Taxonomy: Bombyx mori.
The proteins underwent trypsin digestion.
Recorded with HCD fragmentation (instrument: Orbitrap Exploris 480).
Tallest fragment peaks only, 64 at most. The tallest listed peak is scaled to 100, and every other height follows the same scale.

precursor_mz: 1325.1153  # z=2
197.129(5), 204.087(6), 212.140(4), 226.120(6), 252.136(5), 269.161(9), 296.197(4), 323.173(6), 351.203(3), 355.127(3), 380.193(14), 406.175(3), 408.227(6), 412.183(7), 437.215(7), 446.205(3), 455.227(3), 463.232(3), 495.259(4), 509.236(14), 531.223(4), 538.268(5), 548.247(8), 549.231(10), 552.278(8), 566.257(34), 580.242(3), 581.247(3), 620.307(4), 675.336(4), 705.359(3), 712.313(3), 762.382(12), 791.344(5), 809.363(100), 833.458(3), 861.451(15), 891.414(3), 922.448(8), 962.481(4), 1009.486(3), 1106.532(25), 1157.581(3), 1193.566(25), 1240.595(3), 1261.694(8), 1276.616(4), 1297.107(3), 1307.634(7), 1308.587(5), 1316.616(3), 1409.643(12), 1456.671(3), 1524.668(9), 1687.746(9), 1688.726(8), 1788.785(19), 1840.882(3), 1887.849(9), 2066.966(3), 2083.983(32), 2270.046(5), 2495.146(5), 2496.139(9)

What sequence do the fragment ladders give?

The neutral mass is 2648.216 Da for the 2+ precursor at m/z 1325.1153.

y series | from C-terminus | start H2O + H+ (19.018):
y? 351.203: +332.185 = a stretch that the mass alone does not identify
y? 408.227: +57.024 = G
y? 495.259: +87.032 = S
y? 552.278: +57.019 = G
y? 712.313: +160.035 = C(+57.02)
y? 809.363: +97.050 = P
y? 922.448: +113.085 = L/I
y? 1009.486: +87.038 = S
y? 1106.532: +97.046 = P
y? 1193.566: +87.034 = S
y? 1308.587: +115.021 = D
y? 1409.643: +101.056 = T
y? 1524.668: +115.025 = D
y? 1687.746: +163.078 = Y
y? 1788.785: +101.039 = T
y? 1887.849: +99.064 = V
y? 2083.983: +196.134 = perhaps P + V (order unknown)
y? 2270.046: +186.063 = perhaps W, or A + D, or E + G (order unknown)
y? 2495.146: +225.100 = perhaps P + Q (order unknown)
From the last y ion to the intact peptide (MH+): 154.08 = perhaps G + P (order unknown)

b series | from N-terminus | start H+ (1.007):
b? 252.136: +251.129 = a stretch that the mass alone does not identify
b? 380.193: +128.057 = Q
b? 437.215: +57.022 = G
b? 566.257: +129.042 = E
b? 762.382: +196.125 = perhaps P + V (order unknown)
b? 861.451: +99.069 = V
b? 962.481: +101.030 = T

Joining the ladders at b 252.136 and y 2495.146: 97.05 = P

These steps get as far as (154.08 Da)PQGE(196.125 Da)VTYDTDSPSLPC(cam)GSG(332.185 Da), leaving the gaps open. Read L as L or I.

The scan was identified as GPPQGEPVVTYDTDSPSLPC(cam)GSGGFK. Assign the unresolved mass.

- GP: calculated 154.074, observed 154.08
- PV: calculated 196.121, observed 196.125
- GFK: calculated 332.185, observed 332.185
The whole peptide comes to 2648.206 Da, against 2648.216 measured.

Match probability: 0.99
Fragment matches: 809.363 is y8 | 566.257 is b6 | 2083.983 is y20 | 1106.532 is y11 | 1193.566 is y12 | 1788.785 is y17 | 861.451 is b9 | 380.193 is b4 | 509.236 is int PPQGE | 1409.643 is y14 | 762.382 is b8 | 549.231 is b6-NH3 | 2496.139 is y24 isotope | 1524.668 is y15 | 1887.849 is y18 | 1687.746 is y16 | 552.278 is y6 | 548.247 is b6-H2O | 922.448 is y9 | 412.183 is int PQGE | 437.215 is b5 | 323.173 is int PPQ | 226.120 is int PQ | 408.227 is y4 | 1308.587 is y13 | 538.268 is a6 | 2495.146 is y24 | 252.136 is b3 | 197.129 is int PV | 2270.046 is y22 | 791.344 is y8-H2O | 962.481 is b10 | 495.259 is y5 | 296.197 is int PVV | 675.336 is int PVVTYD | 1240.595 is b12 | 1316.616 is precursor-NH3++ | 1840.882 is b18 | 1009.486 is y10 | 712.313 is y7 | 2066.966 is y20-NH3 | 351.203 is y3 | 833.458 is a9 | 1456.671 is b14